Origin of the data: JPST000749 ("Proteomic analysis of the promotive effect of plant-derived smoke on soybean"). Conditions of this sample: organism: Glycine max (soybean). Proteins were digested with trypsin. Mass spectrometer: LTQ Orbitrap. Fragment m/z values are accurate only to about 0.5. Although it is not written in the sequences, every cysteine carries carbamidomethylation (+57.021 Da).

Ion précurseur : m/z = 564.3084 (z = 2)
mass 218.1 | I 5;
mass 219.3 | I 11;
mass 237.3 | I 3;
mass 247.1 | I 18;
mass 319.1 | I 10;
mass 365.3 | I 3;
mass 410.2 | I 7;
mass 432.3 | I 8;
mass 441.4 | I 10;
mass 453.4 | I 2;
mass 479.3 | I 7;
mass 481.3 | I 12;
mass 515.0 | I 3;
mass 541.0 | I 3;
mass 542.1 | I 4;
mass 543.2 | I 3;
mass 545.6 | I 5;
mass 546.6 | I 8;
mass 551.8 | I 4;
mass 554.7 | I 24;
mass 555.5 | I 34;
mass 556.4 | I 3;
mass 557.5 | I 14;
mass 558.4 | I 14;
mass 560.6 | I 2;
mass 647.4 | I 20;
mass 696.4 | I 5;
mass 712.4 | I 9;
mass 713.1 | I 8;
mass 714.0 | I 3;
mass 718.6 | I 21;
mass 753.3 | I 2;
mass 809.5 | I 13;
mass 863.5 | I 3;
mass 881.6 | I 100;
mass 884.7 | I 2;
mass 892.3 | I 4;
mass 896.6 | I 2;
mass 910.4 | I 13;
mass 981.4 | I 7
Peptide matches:
  VFYASQITAK, low
  VFYASQLTAK, low
Mass alone cannot separate the I and L versions.
Fragment ions under the best match: 218.1: y2; 319.1: y3; 432.3: y4; 647.4: y6; 718.6: y7; 881.6: y8; 441.4: y8(2+); 515.0: y9(2+); 247.1: b2; 410.2: b3; 481.3: b4; 696.4: b6; 809.5: b7; 910.4: b8; 981.4: b9; 863.5: y8-18; 219.3: a2; 453.4: a4; 555.5: p-18(2+)